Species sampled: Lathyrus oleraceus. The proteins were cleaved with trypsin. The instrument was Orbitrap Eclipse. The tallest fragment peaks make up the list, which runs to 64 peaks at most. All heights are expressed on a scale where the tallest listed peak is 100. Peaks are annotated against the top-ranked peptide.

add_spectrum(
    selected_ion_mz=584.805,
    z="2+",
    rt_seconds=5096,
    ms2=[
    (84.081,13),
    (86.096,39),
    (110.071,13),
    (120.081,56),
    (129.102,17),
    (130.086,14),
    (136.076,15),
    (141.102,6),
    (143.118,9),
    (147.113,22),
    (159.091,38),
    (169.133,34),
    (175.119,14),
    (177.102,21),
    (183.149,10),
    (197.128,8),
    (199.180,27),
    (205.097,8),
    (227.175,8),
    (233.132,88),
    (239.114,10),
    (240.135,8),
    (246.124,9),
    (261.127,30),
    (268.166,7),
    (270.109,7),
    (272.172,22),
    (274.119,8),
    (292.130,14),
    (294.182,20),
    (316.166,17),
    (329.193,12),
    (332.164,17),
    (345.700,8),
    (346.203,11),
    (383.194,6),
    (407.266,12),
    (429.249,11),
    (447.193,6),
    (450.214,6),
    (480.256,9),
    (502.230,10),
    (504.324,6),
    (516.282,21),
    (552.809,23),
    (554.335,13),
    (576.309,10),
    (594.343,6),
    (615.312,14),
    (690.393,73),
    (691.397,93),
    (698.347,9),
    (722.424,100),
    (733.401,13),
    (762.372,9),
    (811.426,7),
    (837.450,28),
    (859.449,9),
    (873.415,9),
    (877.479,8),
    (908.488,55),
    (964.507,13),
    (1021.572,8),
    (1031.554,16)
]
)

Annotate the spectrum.
y1 (147.113) | y2 (294.182) | y3 (407.266) | y4 (554.335) | y6 (722.424) | y7 (837.450) | y8 (908.488) | y9 (1021.572) | b2 (261.127) | b3 (332.164) | b4 (447.193) | y1-H2O (129.102) | y1-NH3 (130.086) | b2-CH4SO (197.128) | b3-CH4SO (268.166) | b4-CH4SO (383.194) | b7-CH4SO (698.347) | a2 (233.132) | p-CH4SO^2+ (552.809) | internal-PAF (316.166) | internal-PAFL (429.249) | imm. K-NH3 (84.081) | imm. L/I (86.096) | imm. F (120.081)

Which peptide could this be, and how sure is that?
M[Oxidation]LADPAFLFK
How sure: 0.99
Alternative assignments: -

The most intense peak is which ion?
The peak at m/z 722.424 belongs to y6, i.e. the last 6 residues (PAFLFK), charge 1+.

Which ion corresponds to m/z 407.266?
mz=407.266; ion=y3; description=the last 3 residues (LFK), charge 1+

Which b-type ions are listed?
b2, b3 and b4.

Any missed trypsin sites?
The peptide contains none.